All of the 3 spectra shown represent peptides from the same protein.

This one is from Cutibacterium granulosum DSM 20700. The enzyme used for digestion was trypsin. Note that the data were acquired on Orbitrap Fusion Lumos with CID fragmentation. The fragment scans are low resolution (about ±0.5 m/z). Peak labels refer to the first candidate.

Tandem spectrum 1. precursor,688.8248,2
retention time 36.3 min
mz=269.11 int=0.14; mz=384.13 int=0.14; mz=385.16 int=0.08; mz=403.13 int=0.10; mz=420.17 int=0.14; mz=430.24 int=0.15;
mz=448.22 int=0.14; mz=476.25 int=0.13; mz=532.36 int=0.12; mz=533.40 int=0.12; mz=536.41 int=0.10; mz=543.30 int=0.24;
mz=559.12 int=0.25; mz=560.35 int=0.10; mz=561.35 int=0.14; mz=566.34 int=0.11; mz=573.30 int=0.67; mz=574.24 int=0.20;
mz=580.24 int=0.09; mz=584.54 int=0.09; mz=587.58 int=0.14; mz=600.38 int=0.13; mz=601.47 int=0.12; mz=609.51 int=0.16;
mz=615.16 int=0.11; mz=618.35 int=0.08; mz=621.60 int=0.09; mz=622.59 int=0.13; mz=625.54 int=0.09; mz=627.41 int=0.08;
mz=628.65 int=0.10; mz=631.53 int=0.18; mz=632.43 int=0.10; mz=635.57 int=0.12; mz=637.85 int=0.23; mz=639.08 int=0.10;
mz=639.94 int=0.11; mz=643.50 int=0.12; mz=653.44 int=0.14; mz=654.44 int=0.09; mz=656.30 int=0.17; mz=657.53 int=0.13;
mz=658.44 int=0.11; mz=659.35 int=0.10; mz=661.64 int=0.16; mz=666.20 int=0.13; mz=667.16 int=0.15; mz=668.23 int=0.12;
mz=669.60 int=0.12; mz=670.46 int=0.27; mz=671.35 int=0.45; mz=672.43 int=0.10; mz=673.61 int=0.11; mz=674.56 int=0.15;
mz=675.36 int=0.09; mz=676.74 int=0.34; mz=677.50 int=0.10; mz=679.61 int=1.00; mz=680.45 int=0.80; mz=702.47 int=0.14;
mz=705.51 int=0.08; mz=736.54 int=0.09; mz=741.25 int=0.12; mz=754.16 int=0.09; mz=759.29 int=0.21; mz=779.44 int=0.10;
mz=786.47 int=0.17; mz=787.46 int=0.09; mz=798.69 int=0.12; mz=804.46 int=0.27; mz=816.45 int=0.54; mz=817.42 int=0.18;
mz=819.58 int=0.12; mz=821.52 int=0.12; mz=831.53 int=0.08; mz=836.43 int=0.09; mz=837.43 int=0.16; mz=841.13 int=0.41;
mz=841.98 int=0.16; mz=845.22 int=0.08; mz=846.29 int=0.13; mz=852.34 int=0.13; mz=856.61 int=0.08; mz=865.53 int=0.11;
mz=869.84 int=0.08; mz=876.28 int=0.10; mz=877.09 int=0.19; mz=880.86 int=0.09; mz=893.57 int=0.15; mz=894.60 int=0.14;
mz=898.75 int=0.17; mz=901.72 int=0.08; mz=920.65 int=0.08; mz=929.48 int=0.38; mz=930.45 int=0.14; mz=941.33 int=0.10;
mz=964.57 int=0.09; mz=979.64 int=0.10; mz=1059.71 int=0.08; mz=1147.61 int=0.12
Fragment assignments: b5-18 at 430.24; b5 at 448.22; y4 at 476.25; b6-18 or y11^2+ at 543.30; b6 at 561.35; y5 at 573.30; y5 M+1 at 574.24; b7-18 at 600.38; b7 at 618.35; p-18^2+ at 679.61; y6 at 702.47; y7 at 759.29; b9-18 at 786.47; b9-18 M+1 at 787.46; b9 at 804.46; y8 at 816.45; y8 M+1 at 817.42; y9 at 929.48; y9 M+1 at 930.45
ID: FGSGVLGGEPGRDE - 99%

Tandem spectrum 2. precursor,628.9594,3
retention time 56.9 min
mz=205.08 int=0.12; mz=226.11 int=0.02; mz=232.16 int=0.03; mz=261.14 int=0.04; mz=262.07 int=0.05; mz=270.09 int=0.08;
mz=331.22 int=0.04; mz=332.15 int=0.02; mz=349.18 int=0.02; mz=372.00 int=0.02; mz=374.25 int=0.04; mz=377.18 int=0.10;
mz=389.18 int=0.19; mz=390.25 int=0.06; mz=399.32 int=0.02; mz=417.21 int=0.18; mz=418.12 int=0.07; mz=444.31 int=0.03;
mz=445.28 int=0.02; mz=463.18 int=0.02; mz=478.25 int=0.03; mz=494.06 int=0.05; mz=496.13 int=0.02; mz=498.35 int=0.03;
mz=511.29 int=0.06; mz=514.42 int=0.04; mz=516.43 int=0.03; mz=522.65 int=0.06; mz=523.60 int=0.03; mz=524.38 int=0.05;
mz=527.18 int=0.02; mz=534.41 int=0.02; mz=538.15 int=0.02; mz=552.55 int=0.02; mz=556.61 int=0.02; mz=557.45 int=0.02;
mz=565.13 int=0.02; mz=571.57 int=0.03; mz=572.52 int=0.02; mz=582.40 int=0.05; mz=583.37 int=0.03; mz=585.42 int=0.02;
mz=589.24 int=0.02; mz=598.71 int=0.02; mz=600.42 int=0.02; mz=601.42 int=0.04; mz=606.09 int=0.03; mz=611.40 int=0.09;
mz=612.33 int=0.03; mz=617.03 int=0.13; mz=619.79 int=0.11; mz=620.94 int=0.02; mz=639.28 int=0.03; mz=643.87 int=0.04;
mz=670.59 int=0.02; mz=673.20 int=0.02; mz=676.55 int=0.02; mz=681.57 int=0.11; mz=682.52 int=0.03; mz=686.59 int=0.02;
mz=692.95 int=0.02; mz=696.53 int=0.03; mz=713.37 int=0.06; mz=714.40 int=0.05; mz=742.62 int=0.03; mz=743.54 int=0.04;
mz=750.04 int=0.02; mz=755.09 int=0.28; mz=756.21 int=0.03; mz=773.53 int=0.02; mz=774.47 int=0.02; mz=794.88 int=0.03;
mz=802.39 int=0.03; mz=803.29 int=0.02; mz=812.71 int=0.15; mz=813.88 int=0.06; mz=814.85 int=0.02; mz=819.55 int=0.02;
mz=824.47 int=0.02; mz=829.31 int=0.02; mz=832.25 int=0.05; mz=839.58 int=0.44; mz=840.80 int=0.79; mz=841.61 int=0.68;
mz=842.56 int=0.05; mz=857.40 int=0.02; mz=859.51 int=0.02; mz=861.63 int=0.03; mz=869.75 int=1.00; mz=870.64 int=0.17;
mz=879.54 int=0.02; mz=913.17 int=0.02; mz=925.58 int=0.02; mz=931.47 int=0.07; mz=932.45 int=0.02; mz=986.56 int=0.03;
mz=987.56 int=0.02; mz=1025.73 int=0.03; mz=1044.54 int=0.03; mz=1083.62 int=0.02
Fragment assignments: b2 at 205.08; y2 at 261.14; b3 at 262.07; y3 at 374.25; b4 at 377.18; y4 at 511.29; y5 at 582.40; b6 at 639.28; y11^2+ at 681.57; y6 at 713.37; y12^2+ at 755.09; b7 at 802.39; b7 M+1 at 803.29; y13^2+ or b14^2+ at 812.71; y14^2+ at 840.80; b15^2+ or y15^2+ at 869.75
ID: FGGDFDYELQMAHLNK - 99%

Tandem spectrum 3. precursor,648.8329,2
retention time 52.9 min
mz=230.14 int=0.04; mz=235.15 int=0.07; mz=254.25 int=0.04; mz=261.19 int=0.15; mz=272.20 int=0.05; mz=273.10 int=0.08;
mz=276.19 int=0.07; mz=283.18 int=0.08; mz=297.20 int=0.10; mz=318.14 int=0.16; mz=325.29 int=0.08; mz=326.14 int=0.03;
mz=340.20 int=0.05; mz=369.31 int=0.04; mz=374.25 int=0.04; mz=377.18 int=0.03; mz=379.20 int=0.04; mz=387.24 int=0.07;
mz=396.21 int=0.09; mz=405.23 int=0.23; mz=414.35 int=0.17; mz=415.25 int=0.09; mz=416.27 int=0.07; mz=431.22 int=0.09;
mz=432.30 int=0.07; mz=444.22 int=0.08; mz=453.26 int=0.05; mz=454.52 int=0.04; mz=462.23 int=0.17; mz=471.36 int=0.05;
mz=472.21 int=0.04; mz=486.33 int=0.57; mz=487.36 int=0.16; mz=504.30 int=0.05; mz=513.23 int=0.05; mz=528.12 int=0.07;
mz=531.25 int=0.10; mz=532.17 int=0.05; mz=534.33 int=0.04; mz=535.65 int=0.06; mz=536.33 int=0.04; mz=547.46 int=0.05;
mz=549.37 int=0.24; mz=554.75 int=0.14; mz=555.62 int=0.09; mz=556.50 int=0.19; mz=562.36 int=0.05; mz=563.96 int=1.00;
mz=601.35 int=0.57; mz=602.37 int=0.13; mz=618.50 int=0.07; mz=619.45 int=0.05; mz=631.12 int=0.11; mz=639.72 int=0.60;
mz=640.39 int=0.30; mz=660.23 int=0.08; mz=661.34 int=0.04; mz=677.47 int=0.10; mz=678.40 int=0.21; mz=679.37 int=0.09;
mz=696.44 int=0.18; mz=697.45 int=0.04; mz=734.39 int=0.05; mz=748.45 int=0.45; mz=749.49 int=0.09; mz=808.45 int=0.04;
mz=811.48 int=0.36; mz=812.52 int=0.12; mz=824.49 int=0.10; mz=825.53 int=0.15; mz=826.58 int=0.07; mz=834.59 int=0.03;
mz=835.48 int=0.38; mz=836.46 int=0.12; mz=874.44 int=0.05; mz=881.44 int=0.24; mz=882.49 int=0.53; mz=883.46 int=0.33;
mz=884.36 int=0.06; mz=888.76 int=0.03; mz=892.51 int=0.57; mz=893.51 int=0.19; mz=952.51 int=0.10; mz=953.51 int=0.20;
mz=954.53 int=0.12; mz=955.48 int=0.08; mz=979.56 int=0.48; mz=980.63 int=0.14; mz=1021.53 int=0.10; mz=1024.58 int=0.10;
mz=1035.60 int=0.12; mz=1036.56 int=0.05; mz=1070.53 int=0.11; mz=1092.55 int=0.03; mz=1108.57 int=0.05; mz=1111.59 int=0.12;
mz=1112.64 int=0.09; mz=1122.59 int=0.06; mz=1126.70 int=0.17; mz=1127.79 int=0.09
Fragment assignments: y2 at 276.19; b3 at 318.14; a4 at 377.18; b4-18 at 387.24; b4 at 405.23; b5-18 at 444.22; b5 at 462.23; y4 at 486.33; y4 M+1 at 487.36; b6-18 at 531.25; b6 at 549.37; y10^2+ at 563.96; y5 at 601.35; y5 M+1 at 602.37; p-18^2+ at 639.72; b7-18 at 678.40; b7-18 M+1 at 679.37; b7 at 696.44; b7 M+1 at 697.45; y6 at 748.45; y6 M+1 at 749.49; b8 at 811.48; b8 M+1 at 812.52; y7 at 835.48; y7 M+1 at 836.46; y8-18 at 874.44; y8 at 892.51; y8 M+1 at 893.51; y9 at 979.56; y9 M+1 at 980.63; b10 at 1021.53; y10-18 at 1108.57; b11 at 1122.59; y10 at 1126.70; y10 M+1 at 1127.79
ID: AVFSGSFDPITR - 99%

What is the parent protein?
Phosphopantetheine adenylyltransferase (coaD, U1F8X6).

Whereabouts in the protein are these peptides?
AVFSGSFDPITR (3-14), FGGDFDYELQMAHLNK (90-105), FGSGVLGGEPGRDE (155-168).

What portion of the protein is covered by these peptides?
Coverage: 42 of 168 residues, 25%.